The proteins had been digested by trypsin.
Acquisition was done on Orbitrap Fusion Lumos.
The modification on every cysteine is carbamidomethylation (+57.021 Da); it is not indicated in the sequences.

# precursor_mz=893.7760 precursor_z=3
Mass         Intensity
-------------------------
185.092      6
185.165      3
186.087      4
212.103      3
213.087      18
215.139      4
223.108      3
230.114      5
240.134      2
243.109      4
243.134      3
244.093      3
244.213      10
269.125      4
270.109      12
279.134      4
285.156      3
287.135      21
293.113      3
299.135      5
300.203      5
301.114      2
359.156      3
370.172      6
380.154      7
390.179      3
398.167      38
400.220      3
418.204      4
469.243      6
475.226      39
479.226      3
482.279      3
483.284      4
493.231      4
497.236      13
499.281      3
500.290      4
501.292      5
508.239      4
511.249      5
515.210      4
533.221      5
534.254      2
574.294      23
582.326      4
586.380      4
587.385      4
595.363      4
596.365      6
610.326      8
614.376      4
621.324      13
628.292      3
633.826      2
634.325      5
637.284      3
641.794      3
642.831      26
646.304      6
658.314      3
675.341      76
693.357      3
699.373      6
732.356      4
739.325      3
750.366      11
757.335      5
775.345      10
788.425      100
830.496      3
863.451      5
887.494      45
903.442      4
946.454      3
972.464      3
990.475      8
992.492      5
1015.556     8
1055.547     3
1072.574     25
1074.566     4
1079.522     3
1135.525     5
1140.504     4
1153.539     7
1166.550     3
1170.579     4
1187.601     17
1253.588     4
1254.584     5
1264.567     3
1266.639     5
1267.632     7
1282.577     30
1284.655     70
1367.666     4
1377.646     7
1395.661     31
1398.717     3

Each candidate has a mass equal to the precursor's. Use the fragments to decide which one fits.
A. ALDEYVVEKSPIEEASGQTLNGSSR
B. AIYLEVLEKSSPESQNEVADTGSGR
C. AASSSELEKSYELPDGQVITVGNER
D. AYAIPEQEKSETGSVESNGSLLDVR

C = AASSSELEKSYELPDGQVITVGNER. Matched b and y ions per candidate: 0 for A, 1 for B, 23 for C and 1 for D.

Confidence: very strong
Ions assigned:
m/z 788.425: y7
m/z 675.341: y6
m/z 1284.655: y12
m/z 887.494: y8
m/z 475.226: y4
m/z 398.167: int PDGQ
m/z 1395.661: b13
m/z 1282.577: b12
m/z 642.831: y12(2+)
m/z 1072.574: y10
m/z 574.294: y5
m/z 287.135: y2-NH3
m/z 213.087: int PD
m/z 1187.601: y11
m/z 497.236: int PDGQV
m/z 270.109: int PDG
m/z 775.345: b8
m/z 990.475: b10
m/z 1015.556: y9
m/z 1267.632: y12-NH3
m/z 1153.539: b11
m/z 1377.646: b13-H2O
m/z 185.092: int PD-CO
m/z 646.304: b7
m/z 699.373: y13(2+)
m/z 1266.639: y12-H2O
m/z 757.335: b8-H2O
m/z 1254.584: a12
m/z 230.114: b3
m/z 299.135: b4-H2O
m/z 1135.525: b11-H2O
m/z 533.221: b6
m/z 418.204: y3
m/z 186.087: int GQ
m/z 508.239: int EKSY
m/z 1367.666: a13
m/z 215.139: int IT
m/z 903.442: b9
m/z 515.210: b6-H2O
m/z 493.231: int SYEL
m/z 1170.579: y11-NH3
m/z 279.134: y5-NH3(2+)
m/z 1264.567: b12-H2O
m/z 243.134: int EL
m/z 628.292: b7-H2O
m/z 972.464: b10-H2O
m/z 946.454: b18(2+)
m/z 641.794: b12(2+)
m/z 1055.547: y10-NH3
m/z 212.103: b3-H2O
m/z 244.093: int NE
m/z 658.314: y6-NH3
m/z 293.113: int YE
m/z 285.156: int GQV
m/z 301.114: int DGQ
m/z 633.826: y12-H2O(2+)